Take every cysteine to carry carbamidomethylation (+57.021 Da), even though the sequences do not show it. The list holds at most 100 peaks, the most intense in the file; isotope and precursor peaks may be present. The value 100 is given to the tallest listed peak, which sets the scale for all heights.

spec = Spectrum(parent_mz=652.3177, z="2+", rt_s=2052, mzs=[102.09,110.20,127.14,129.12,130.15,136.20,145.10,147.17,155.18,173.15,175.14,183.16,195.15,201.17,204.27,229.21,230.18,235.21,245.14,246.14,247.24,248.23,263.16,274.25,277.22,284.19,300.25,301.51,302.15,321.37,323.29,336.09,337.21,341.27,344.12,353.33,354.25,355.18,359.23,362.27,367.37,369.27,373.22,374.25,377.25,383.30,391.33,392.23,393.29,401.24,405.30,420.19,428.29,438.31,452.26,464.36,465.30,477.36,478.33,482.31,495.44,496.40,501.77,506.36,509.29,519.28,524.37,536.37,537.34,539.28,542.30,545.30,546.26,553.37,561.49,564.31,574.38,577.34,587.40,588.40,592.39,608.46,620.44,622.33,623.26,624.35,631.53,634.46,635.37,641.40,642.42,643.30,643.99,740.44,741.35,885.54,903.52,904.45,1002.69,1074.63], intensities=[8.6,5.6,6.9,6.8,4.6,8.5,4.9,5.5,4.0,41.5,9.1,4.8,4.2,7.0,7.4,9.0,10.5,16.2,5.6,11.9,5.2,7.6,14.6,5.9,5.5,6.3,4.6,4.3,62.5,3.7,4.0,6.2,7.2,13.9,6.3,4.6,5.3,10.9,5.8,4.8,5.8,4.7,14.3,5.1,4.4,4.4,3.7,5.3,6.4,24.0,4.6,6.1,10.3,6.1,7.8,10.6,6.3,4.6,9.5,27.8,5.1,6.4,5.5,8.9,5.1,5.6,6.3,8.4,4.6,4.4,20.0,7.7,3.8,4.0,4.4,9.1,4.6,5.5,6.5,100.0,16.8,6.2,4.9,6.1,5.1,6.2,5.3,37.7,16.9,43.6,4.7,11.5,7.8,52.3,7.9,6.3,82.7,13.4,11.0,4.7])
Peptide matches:
1) GDEVYVVNSHGK (99%)
Mass error: +0.3 ppm; Bond coverage: 10 of 11; Protein: Uncharacterized protein (SPN3US_0004, G5DE97); Position in protein: 256-267; Taxon: Salmonella phage; Precursor neutral mass: 1302.621 Da; Residues the ladder does not order: G1-D2
Marked peaks:
y1	147.17
y2	204.27
y3	341.27
y4	428.29
y5	542.30
y6	641.40
y7	740.44
y8	903.52
y9	1002.69
b2	173.15
b3	302.15
b4	401.24
b5	564.31
y1-H2O	129.12
y3-H2O	323.29
y5-H2O	524.37
y8-H2O	885.54
b2-H2O	155.18
b3-H2O	284.19
b4-H2O	383.30
a2	145.10
a3	274.25
a4	373.22
a5	536.37
prec-H2O²⁺	643.30
imm H	110.20
imm Y	136.20
y6 iso1	642.42
y7 iso1	741.35
y8 iso1	904.45

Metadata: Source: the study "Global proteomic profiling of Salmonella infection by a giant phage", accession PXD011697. Sample origin: Salmonella phage SPN3US. The sample: material: cells; medium: M9CA medium with glucose. The proteins were cleaved with trypsin. The experiment used Orbitrap Fusion Lumos as its mass spectrometer. Fragments were measured at unit resolution, so match them within 0.5 m/z.